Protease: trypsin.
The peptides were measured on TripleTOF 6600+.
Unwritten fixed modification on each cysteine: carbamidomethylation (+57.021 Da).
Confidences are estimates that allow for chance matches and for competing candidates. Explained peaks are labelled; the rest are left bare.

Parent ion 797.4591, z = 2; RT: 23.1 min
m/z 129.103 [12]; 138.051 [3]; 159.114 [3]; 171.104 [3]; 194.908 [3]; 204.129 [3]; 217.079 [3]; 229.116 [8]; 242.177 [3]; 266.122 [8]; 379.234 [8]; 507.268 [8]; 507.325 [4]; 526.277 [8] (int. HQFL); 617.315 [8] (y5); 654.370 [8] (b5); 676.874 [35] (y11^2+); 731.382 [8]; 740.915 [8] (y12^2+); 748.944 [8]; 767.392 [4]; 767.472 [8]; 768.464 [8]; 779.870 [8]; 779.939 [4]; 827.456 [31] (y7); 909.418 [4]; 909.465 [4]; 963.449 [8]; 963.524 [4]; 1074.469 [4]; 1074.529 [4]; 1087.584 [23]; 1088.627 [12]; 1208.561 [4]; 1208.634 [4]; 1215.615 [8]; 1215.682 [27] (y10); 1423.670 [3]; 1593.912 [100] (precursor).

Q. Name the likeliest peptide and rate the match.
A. LKHQFLPIDDVLR
Probability correct: 99%